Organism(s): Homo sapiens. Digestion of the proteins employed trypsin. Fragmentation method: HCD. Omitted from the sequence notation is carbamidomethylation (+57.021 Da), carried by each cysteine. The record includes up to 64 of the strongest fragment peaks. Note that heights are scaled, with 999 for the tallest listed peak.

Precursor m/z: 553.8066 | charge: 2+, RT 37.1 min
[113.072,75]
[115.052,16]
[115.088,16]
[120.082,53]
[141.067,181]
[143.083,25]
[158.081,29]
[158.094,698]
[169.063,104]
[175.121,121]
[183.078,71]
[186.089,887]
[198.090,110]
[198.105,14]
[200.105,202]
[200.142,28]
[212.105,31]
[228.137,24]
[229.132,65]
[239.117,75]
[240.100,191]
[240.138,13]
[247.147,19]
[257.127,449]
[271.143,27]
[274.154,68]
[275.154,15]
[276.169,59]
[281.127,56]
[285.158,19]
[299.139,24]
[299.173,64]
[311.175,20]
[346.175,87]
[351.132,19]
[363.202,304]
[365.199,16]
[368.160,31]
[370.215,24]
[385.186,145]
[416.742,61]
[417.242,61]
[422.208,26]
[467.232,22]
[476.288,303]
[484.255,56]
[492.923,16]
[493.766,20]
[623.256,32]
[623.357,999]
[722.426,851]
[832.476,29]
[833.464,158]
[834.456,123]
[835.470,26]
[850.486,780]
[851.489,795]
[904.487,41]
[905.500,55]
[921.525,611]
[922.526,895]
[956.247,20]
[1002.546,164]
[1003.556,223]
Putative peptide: NAAQVFISTR (0.99)
Modifications: none | Calculated mass: 1105.5880 Da | Mass error: +9.6 ppm | Taxon: Homo sapiens | Observed mass: 1105.599 Da | Order not fixed by the main ion series: N1-A2
Identified fragments: 175.12 -> y1 | 276.17 -> y2 | 363.20 -> y3 | 476.29 -> y4 | 623.36 -> y5 | 722.43 -> y6 | 850.49 -> y7 | 921.53 -> y8 | 186.09 -> b2 | 257.13 -> b3 | 385.19 -> b4 | 484.26 -> b5 | 346.18 -> y3-NH3 | 832.48 -> y7-H2O | 833.46 -> y7-NH3 | 416.74 -> y7-H2O^2 | 169.06 -> b2-NH3 | 239.12 -> b3-H2O | 240.10 -> b3-NH3 | 368.16 -> b4-NH3 | 467.23 -> b5-NH3 | 158.09 -> a2 | 229.13 -> a3 | 115.09 -> internal AA-CO | 143.08 -> internal AA | 200.11 -> internal AQ | 200.14 -> internal QV-CO | 228.14 -> internal QV | 247.15 -> internal VF | 271.14 -> internal AAQ | 299.17 -> internal AQV | 370.22 -> internal AAQV | 120.08 -> immonium F | 417.24 -> y7-H2O^2 isotope | 851.49 -> y7 isotope